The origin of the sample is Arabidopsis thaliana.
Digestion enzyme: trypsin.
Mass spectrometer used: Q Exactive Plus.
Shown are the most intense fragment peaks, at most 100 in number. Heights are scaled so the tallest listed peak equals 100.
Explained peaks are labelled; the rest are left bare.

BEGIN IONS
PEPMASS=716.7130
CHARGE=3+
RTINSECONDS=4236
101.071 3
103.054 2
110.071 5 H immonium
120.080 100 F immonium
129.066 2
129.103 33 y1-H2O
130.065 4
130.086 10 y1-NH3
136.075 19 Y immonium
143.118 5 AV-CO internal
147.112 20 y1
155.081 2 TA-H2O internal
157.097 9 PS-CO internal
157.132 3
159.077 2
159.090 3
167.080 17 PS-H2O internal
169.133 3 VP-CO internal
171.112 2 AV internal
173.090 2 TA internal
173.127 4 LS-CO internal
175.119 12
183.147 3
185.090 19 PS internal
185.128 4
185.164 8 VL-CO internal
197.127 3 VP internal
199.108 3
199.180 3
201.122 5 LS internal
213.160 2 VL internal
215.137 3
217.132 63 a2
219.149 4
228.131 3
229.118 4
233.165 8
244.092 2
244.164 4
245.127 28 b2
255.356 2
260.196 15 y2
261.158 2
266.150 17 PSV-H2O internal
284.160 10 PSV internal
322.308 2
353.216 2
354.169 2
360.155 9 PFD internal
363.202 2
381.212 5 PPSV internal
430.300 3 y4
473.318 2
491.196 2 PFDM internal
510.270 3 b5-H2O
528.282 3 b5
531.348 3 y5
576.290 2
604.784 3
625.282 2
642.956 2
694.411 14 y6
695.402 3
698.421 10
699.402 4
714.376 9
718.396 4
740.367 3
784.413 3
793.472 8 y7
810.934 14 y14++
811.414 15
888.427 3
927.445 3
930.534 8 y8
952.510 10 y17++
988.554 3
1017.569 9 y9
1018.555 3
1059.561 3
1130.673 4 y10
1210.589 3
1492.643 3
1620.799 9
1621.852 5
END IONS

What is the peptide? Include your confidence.
FPPSVPFDMLSHVYTAVLK
Match confidence: 99%

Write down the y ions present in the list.
y1, y2, y4, y5, y6, y7, y8, y9, y10, y14 and y17.

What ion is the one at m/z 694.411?
Peak m/z 694.411 -> y6: the last 6 residues (YTAVLK), charge 1+.

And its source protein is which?
Calnexin homolog 2 (At5g07340, Q38798), residues 172 to 190.